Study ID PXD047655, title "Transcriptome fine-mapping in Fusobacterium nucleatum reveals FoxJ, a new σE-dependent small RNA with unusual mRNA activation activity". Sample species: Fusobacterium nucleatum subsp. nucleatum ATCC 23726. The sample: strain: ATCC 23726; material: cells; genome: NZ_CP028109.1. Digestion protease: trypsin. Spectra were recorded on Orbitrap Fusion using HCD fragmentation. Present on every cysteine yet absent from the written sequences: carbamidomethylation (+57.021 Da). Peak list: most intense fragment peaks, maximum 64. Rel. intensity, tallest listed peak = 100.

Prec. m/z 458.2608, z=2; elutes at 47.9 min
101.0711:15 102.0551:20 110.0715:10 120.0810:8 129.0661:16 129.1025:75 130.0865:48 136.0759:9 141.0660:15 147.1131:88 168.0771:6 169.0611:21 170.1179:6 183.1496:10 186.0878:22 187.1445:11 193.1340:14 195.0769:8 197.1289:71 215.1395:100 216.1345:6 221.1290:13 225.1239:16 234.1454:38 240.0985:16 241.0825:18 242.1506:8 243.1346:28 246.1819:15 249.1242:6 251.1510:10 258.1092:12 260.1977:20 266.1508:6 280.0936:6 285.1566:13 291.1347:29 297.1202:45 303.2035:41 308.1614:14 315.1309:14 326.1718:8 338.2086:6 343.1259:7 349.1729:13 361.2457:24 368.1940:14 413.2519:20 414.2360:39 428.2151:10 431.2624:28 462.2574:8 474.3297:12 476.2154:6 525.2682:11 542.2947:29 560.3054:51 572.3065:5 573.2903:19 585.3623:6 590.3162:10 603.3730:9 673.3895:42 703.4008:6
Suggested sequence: ELLEQGVK - 99%
Theoretical neutral mass: 914.5073 Da; Precursor error: -0.3 ppm; Cleavages seen: 6 of 7; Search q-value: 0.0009; Organism: Fusobacterium nucleatum; Measured neutral mass: 914.507 Da
What each peak is:
ion	m/z
a2	215.1395
y1	147.1131
y1-H2O	129.1025
y5	560.3054
y1-NH3	130.0865
EQG-H2O internal	297.1202
y6	673.3895
y3	303.2035
y4-NH3	414.2360
y5-H2O	542.2947
b2	243.1346
y4	431.2624
QG internal	186.0878
y4-H2O	413.2519
a1	102.0551
EQ-H2O internal	240.0985
b2-H2O	225.1239
y2	246.1819
imm(Q)	101.0711
EQG internal	315.1309
QGV internal	285.1566
EQ internal	258.1092
LEQG internal	428.2151
b3-H2O	338.2086
y4(2+)	216.1345
Apparently also in the isolation window: NPLQLDSK (2+), giving y2 234.1454, y3 349.1729, y4 462.2574, y5 590.3162, y6 703.4008